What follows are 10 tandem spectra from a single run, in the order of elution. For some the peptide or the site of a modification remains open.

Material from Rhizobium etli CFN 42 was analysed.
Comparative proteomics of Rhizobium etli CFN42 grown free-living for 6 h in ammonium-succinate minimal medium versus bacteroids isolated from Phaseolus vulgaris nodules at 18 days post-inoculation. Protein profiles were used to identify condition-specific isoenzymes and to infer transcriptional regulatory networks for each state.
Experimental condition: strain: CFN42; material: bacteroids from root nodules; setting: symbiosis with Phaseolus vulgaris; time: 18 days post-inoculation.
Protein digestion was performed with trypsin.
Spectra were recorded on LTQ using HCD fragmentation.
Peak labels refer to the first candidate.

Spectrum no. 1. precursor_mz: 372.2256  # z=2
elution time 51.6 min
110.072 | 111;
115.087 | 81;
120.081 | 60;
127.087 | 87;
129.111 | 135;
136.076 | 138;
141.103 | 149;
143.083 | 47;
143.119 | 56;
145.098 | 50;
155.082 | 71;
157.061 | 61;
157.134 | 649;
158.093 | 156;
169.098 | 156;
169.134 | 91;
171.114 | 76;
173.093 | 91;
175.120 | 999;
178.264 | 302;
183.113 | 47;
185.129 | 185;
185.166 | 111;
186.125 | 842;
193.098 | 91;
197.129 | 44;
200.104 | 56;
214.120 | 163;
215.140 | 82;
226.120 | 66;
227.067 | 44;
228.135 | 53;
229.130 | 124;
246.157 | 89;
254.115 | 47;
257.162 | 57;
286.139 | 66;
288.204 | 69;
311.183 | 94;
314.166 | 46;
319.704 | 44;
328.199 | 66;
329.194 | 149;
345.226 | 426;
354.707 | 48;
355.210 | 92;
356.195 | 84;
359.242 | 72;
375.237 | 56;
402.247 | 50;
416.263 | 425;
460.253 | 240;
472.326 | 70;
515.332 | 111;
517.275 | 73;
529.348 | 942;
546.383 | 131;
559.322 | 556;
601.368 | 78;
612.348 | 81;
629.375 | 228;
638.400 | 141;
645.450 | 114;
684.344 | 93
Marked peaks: 157.134 a2; 158.093 y1-NH3; 175.120 y1; 185.129 b2; 257.162 y2-NH3; 286.139 int. VDA; 328.199 y3-NH3; 345.226 y3; 460.253 y4; 559.322 y5
Candidate peptides:
1) AIVDAVR	weak

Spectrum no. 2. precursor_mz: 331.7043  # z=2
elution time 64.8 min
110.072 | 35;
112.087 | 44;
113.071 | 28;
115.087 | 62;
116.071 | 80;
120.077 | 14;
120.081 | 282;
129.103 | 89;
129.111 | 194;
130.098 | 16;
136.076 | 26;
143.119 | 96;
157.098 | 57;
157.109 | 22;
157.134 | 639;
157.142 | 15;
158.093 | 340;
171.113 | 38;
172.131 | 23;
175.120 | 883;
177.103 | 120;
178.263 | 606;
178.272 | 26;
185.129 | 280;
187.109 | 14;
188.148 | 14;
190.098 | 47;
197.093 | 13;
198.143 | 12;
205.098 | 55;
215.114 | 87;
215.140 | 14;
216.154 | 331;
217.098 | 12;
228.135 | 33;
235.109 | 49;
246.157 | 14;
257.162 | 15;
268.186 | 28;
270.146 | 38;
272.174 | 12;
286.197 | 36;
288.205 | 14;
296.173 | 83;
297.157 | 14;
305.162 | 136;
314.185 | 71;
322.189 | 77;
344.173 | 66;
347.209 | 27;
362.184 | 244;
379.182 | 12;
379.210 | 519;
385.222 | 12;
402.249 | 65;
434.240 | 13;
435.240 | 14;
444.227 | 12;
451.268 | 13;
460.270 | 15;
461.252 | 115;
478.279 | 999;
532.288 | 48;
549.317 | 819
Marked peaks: -
Candidate peptides: unassigned

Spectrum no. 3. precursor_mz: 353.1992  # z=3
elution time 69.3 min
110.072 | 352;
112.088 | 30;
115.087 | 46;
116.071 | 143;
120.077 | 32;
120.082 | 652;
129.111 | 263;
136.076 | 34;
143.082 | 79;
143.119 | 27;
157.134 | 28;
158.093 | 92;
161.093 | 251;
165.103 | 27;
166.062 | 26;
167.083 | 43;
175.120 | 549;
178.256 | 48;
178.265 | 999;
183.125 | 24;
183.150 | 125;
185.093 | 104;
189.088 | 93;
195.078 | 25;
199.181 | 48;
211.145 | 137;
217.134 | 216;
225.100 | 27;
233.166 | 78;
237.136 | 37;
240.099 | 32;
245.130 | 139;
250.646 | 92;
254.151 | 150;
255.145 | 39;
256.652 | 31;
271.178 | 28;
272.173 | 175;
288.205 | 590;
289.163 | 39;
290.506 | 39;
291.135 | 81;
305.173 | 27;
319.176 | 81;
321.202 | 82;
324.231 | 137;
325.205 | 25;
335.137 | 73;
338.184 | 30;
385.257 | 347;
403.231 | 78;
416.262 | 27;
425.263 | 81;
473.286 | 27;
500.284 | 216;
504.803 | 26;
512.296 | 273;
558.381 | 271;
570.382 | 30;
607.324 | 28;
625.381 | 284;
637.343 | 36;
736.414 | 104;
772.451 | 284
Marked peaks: 110.072 imm H; 112.088 imm R-NH3; 120.082 imm F; 158.093 y1-NH3; 161.093 a2; 167.083 int. SP-H2O; 175.120 y1; 185.093 int. SP; 189.088 b2; 217.134 int. PF-CO; 225.100 int. SH; 245.130 int. PF; 256.652 y4++; 271.178 y2-NH3; 288.205 y2; 290.506 y7+++; 338.184 int. LSH; 425.263 y3; 512.296 y4; 625.381 y5; 772.451 y6
Candidate peptides:
1) TSPFLSHLR	very strong
Monoisotopic mass: 1056.5716 Da; Intensity explained: 48%; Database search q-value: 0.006; Residues whose order the peaks leave open: T1-S2

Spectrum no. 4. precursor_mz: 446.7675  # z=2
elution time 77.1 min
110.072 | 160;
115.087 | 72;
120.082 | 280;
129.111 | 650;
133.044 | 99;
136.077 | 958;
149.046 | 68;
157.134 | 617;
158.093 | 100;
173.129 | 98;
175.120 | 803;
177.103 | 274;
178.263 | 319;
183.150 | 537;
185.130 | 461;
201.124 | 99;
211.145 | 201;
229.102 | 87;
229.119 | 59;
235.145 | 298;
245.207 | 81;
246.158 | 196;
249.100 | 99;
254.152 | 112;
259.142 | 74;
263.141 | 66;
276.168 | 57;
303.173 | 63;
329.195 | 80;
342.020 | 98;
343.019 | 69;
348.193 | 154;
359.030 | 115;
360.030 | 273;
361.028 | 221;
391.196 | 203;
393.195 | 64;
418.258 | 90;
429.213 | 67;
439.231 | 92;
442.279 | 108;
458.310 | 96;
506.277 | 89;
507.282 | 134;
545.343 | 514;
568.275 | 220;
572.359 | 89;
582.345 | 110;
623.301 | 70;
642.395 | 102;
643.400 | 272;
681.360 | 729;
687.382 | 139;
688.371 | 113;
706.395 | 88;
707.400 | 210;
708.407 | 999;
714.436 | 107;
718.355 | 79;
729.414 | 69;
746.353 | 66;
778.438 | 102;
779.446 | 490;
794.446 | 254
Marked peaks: 136.077 imm Y; 157.134 a2; 158.093 y1-NH3; 175.120 y1; 185.130 b2; 259.142 y2-NH3; 276.168 y2; 348.193 b3; 545.343 y5; 708.407 y6; 779.446 y7
Candidate peptides:
1) LAYVGITR	moderate

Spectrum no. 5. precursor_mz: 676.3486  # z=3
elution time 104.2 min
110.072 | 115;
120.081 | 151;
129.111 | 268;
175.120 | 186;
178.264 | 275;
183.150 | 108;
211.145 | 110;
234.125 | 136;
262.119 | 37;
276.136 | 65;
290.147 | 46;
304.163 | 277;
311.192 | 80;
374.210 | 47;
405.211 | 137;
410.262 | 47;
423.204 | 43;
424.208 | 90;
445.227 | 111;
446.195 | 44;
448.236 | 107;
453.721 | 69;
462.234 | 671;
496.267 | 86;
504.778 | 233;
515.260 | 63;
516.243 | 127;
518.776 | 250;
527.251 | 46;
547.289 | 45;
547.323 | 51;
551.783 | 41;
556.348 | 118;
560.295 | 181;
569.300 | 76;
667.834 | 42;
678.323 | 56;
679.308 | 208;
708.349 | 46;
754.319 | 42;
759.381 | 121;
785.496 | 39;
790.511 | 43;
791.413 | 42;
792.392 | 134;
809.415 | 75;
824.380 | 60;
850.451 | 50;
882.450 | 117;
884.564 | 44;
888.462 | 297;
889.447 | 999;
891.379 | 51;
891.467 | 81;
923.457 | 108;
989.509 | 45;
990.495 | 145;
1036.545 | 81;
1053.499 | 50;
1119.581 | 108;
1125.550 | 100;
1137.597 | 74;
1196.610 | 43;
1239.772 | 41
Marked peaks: -
Candidate peptides: no confident match

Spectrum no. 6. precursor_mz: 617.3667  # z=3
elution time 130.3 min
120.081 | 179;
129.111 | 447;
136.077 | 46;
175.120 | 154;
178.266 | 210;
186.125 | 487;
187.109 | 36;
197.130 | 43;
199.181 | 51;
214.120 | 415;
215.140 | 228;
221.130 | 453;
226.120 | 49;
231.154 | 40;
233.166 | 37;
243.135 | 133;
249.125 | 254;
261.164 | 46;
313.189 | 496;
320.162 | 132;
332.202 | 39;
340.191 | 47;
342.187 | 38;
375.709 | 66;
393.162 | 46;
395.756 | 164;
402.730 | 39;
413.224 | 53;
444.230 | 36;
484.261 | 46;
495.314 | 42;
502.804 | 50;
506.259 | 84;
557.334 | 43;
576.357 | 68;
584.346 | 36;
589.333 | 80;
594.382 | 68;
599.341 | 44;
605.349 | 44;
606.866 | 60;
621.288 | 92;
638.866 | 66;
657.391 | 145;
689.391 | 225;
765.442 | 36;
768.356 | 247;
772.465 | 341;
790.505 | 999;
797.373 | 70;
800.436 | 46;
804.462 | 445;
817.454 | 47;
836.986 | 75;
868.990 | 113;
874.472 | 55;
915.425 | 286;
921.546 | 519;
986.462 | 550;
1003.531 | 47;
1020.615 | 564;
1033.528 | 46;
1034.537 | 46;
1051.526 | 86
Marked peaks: -
Candidate peptides: none found

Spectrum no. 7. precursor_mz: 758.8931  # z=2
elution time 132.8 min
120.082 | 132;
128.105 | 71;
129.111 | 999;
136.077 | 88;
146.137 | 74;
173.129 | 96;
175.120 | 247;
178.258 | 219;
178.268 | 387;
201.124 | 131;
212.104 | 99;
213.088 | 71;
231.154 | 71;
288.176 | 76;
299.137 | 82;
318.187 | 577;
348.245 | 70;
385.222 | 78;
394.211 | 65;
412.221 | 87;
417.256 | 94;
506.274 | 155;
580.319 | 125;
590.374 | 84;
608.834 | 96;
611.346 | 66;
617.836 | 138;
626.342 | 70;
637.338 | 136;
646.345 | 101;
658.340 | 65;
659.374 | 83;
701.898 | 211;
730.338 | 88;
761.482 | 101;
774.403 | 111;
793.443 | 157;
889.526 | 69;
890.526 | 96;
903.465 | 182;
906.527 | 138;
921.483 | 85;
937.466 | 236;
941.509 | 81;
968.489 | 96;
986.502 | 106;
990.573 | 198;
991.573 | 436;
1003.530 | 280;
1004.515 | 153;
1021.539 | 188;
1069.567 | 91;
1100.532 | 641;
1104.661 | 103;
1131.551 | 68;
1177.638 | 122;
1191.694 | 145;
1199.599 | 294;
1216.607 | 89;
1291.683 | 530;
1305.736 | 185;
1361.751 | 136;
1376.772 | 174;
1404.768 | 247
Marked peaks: -
Candidate peptides: no peptide assigned

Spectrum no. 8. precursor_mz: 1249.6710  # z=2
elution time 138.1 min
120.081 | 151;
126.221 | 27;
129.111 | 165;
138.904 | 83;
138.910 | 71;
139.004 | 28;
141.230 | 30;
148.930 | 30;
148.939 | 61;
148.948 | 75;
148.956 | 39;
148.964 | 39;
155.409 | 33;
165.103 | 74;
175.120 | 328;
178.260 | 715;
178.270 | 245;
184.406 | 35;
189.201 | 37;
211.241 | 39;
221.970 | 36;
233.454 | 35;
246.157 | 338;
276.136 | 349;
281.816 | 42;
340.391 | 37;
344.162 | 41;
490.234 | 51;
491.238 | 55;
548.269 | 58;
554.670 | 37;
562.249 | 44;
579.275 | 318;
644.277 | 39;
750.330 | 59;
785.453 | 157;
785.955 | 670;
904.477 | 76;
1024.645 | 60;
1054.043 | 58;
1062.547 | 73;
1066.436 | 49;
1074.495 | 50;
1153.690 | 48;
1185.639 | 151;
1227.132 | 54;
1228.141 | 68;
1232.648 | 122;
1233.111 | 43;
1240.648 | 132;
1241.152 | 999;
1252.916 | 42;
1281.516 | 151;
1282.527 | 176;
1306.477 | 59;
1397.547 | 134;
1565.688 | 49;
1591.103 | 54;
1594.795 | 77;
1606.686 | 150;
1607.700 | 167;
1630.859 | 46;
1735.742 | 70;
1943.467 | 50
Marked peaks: -
Candidate peptides: no confident match

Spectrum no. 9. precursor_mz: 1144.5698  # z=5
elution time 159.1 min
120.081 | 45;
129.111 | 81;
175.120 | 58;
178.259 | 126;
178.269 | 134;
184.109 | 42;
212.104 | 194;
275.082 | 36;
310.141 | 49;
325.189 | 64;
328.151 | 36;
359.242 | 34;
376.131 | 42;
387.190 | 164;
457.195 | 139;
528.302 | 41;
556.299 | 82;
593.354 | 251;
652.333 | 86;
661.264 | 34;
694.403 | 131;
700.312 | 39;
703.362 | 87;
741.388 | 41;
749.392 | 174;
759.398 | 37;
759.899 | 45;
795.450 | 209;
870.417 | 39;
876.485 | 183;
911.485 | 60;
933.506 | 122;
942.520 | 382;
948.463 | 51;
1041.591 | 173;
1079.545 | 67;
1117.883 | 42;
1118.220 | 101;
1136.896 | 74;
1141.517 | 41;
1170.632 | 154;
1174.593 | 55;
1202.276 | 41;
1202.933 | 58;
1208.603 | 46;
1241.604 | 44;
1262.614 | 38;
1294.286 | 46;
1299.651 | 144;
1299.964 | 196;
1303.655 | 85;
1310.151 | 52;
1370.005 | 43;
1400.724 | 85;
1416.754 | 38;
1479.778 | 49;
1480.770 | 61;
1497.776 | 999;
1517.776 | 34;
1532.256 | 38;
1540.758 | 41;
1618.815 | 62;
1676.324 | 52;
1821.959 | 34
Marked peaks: -
Candidate peptides: unassigned

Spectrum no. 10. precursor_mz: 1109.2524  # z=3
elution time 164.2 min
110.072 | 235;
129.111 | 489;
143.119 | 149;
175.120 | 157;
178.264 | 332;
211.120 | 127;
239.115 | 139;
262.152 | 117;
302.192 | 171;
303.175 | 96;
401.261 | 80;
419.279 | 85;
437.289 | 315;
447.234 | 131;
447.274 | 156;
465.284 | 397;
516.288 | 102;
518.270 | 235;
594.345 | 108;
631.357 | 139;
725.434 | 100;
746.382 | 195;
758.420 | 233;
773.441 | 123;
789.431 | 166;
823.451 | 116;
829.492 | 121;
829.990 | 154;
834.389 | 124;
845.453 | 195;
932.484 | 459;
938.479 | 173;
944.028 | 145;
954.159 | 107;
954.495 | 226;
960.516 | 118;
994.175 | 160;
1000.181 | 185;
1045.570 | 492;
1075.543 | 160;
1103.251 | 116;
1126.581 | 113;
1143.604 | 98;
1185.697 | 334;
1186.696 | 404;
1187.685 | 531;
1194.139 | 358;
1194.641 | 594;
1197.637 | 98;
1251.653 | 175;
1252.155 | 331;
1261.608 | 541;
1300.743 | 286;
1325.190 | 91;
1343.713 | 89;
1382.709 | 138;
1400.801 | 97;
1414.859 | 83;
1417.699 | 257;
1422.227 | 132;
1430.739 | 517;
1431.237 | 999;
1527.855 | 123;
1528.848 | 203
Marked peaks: 110.072 imm H; 175.120 y1; 262.152 y2; 437.289 a4; 447.274 b4-H2O; 465.284 b4; 758.420 y7; 823.451 b7; 845.453 y8; 932.484 y9; 1000.181 y27+++; 1045.570 y10; 1103.251 prec-H2O+++; 1197.637 b21++; 1252.155 y23++; 1382.709 y25++; 1422.227 y26-H2O++; 1431.237 y26++; 1528.848 y14-H2O
Candidate peptides:
1) IITHPNFNGNTLDNDIM(+15.99)LIKLSSPATLNSR	strong
Monoisotopic mass: 3324.7136 Da; Intensity explained: 36%; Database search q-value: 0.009; Residues whose order the peaks leave open: I1-T3, N6-F7, N8-K20, P24-N28